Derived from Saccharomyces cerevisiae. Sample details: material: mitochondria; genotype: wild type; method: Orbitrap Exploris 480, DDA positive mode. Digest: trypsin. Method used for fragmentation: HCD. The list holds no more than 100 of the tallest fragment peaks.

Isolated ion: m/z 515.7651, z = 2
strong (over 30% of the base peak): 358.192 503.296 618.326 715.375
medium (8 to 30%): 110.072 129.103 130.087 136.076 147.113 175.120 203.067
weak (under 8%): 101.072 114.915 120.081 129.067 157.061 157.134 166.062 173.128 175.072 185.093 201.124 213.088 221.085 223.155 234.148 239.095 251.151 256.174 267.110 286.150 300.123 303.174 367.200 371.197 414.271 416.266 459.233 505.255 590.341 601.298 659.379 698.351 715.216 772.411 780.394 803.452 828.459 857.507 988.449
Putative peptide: SDIPDSIQR
Conf.: 0.99
Next best: -
Theoretical neutral mass: 1029.5091 Da | Precursor error: +6.4 ppm | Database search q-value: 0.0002 | Source protein: Mitochondrial nicotinamide adenine dinucleotide transporter 1 (YIA6, P40556) | Order not shown by the fragments: S1-D2
Identified fragments:
m/z 715.375: y6
m/z 503.296: y4
m/z 618.326: y5
m/z 358.192: y6 2+
m/z 203.067: b2
m/z 175.120: y1
m/z 213.088: int. PD
m/z 185.093: int. PD-CO
m/z 175.072: a2
m/z 300.123: int. PDS
m/z 201.124: int. SI
m/z 698.351: y6-NH3
m/z 601.298: y5-NH3
m/z 303.174: y2
m/z 828.459: y7
m/z 101.072: imm(Q)
m/z 286.150: y2-NH3
m/z 173.128: int. SI-CO
m/z 416.266: y3